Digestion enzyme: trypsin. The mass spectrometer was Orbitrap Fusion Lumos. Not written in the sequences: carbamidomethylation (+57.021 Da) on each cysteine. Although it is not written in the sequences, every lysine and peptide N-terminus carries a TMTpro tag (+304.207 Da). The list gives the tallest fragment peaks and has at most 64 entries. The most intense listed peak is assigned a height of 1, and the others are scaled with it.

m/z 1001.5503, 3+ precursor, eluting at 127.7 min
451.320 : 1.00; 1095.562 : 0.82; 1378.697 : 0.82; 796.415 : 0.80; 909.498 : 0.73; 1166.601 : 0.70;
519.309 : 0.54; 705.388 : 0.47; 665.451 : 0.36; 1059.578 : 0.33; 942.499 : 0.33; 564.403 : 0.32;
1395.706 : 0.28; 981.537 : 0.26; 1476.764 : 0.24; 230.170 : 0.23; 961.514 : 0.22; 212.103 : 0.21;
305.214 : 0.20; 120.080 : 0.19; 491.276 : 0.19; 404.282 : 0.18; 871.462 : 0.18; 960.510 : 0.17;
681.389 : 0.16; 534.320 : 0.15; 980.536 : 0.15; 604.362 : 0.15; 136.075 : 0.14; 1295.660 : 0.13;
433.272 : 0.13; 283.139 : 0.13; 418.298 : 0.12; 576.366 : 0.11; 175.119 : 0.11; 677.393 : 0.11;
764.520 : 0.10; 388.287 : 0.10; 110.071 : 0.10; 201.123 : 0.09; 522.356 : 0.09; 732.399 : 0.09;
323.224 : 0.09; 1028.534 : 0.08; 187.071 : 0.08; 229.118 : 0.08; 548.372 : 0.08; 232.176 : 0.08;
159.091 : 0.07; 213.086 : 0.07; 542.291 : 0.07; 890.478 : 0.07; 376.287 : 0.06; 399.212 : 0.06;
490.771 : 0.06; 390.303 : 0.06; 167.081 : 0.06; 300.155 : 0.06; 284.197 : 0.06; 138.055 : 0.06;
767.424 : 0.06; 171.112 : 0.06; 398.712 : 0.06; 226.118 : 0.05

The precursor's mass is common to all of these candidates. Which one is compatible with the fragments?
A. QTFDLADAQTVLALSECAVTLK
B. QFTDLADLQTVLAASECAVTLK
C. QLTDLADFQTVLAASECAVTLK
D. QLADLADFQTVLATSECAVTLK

Best fit: A
A count of matched b and y ions gives 13 for A, 10 for B, 5 for C and 5 for D.

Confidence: 0.99
Peak annotations:
m/z 120.080: imm. F
m/z 171.112: internal AV
m/z 187.071: internal AD
m/z 201.123: internal TV
m/z 229.118: internal DL
m/z 284.197: internal VLA
m/z 300.155: internal DLA
m/z 305.214: whole tag
m/z 433.272: b1
m/z 451.320: y1
m/z 534.320: b2
m/z 564.403: y2
m/z 665.451: y3
m/z 681.389: b3
m/z 764.520: y4
m/z 796.415: b4
m/z 909.498: b5
m/z 980.536: b6
m/z 1095.562: b7
m/z 1166.601: b8
m/z 1395.706: b10
m/z 1476.764: b11-H2O